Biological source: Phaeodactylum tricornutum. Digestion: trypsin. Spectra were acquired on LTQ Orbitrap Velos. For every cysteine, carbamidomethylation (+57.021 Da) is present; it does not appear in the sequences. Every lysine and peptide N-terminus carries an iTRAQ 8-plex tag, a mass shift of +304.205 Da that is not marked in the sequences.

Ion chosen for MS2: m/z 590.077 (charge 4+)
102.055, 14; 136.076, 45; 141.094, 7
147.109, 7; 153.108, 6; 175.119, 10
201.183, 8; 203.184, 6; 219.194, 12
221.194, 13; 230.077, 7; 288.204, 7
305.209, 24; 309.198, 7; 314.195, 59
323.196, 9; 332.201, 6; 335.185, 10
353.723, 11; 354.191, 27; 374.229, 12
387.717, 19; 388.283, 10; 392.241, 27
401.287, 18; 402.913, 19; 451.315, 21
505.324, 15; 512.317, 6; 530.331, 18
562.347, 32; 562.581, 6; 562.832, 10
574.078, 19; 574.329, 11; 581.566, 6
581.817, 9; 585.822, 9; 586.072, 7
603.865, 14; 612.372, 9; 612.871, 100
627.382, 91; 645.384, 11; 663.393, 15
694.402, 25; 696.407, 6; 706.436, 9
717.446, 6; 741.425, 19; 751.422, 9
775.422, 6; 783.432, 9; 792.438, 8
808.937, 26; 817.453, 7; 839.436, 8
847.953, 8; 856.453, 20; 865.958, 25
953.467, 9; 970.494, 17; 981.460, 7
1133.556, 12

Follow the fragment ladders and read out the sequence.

The uncharged mass of the precursor at m/z 590.077 (4+) is 2356.279 Da.

Take water plus a proton (19.018) as the start and read the y series from the C-terminus:
y1 175.119: +156.101 = R
y2 288.204: +113.085 = L/I
y3 401.287: +113.083 = L/I
y4 530.331: +129.044 = E
y5 627.382: +97.051 = P
y6 741.425: +114.043 = N
y7 856.453: +115.028 = D
y8 970.494: +114.041 = N
y9 1133.556: +163.062 = Y
From the end of the y ladder to the whole peptide (MH+): 1223.73 = a stretch of undetermined residues

For the b series, read from the N-terminus and start from a proton (1.007):
b1 392.241: +391.234 = S with the terminal +304.21
b2 505.324: +113.083 = L/I
b3 562.347: +57.023 = G
b4 663.393: +101.046 = T
b5 792.438: +129.045 = E

From b 792.438, y 1133.556 and the neutral mass: 432.30 = K(+304.21)

Assigned peptide SLGTEKYNDNPELLR, theoretical mass 2356.285 Da. These steps cannot tell L from I.

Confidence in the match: very high, 99%
What each peak is: 102.055: immonium E, 136.076: immonium Y, 175.119: y1, 230.077: ND internal, 288.204: y2, 314.195: y5(2+), 392.241: b1, 401.287: y3, 505.324: b2, 512.317: y4-H2O, 530.331: y4, 562.347: b3, 585.822: precursor-NH3(4+), 586.072: precursor-NH3(4+)+i, 603.865: b6-H2O(2+), 612.871: b6(2+), 627.382: y5, 645.384: b4-H2O, 663.393: b4, 694.402: b7(2+), 741.425: y6, 751.422: b8(2+), 783.432: y10(2+), 792.438: b5, 808.937: b9(2+), 839.436: y7-NH3, 847.953: y11(2+), 856.453: y7, 865.958: b10(2+), 953.467: y8-NH3, 970.494: y8, 1133.556: y9